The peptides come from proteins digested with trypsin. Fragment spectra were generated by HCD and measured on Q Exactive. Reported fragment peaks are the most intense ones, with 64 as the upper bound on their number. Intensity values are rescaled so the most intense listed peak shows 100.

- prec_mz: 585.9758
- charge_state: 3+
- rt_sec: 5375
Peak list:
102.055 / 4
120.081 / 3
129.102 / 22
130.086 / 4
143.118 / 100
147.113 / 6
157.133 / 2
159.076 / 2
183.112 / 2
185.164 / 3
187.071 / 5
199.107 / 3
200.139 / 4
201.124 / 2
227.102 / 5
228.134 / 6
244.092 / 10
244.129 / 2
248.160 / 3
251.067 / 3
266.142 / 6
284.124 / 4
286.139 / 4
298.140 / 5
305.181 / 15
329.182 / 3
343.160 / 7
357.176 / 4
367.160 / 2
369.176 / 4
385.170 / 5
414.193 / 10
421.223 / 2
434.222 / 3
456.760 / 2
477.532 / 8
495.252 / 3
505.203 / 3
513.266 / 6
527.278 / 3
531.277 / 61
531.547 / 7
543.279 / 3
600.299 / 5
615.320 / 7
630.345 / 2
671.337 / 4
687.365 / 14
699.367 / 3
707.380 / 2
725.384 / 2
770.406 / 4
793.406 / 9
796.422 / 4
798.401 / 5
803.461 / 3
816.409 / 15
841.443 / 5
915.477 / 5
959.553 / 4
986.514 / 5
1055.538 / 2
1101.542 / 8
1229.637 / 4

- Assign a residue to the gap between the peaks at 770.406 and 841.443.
  Observed 71.037, residue mass 71.037, matched to alanine (A).

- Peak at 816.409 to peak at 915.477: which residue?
  Spacing 99.068 -> valine (V), residue mass 99.068.

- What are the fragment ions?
  y1 +K 147.113; y2 +T 248.160; y3 +G 305.181; y4 +E 434.222; y5 +P 531.277; y5²⁺ 266.142; y6 +V 630.345; y7 +G 687.365; y8 +E 816.409; y9 +V 915.477; y10 +A 986.514; y11 +D 1101.542; y12 +K 1229.637; y12²⁺ 615.320; y14²⁺ +AI 707.380; y16²⁺ +GD 793.406; b2 +[Carbamidomethyl]-IG 228.134; b3 +D 343.160; b4 +A 414.193; b5 +I 527.278; b7 +KD 770.406; b8 +A 841.443; b8²⁺ 421.223; y1-H2O 129.102; y1-NH3 130.086; y5-H2O 513.266; y8-H2O 798.401; a1 143.118; a2 200.139; int GT 159.076; int DA 187.071; int PE-CO 199.107; int PE 227.102; int GDA 244.092; int KD 244.129; int PEG 284.124; int DAV 286.139; int GDAI 357.176; int PEGT 385.170; imm(E) 102.055

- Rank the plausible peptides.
  [Carbamidomethyl]-IGDAIKDAVEGVPEGTK, probability 85%; else something unlisted, probability 15%